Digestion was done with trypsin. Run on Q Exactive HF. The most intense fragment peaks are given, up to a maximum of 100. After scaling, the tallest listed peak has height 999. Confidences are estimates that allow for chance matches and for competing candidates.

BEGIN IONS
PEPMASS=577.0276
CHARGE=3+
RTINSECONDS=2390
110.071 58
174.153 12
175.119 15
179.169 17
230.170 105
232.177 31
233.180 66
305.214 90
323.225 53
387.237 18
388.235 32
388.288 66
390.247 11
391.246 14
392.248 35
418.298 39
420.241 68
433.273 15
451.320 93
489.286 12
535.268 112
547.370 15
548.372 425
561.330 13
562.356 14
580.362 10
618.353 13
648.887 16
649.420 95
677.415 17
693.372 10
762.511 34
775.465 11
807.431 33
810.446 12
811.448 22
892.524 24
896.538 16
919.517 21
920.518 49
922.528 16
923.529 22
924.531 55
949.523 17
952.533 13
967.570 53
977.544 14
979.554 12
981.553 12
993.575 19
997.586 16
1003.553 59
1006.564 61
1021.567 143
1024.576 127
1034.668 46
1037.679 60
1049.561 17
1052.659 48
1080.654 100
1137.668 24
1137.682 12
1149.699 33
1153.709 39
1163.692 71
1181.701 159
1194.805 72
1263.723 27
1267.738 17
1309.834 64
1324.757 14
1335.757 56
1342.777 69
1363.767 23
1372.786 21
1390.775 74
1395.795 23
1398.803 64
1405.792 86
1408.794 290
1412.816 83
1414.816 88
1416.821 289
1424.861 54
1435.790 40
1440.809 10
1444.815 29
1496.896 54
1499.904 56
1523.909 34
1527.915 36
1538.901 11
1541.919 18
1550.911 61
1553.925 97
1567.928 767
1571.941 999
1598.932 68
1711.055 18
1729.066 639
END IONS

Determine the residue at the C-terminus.
K, that is, lysine.

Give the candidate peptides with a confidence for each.
(tmtpro)-DDK(tmtpro)LTPK(tmtpro)
Confidence in the match: 99%

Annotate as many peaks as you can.
precursor+	1729.066
y2+	548.372
b5+	1181.701
b2+	535.268
b4+	1080.654
y3+	649.420
y1+	451.320
tag ion	305.214
y5+	1194.805
b5-H2O+	1163.692
b1+	420.241
y6+	1309.834
b3+	967.570
a4+	1052.659
a5+	1153.709
a1+	392.248
y4+	762.511

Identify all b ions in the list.
b1, b2, b3, b4 and b5.

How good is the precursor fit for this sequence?
Compared with the calculated m/z (577.0274), the error amounts to +0.4 ppm.

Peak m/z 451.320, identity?
That's y1+ at m/z 451.320, in other words the last residue (K), charge 1+.

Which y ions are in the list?
y1, y2, y3, y4, y5 and y6.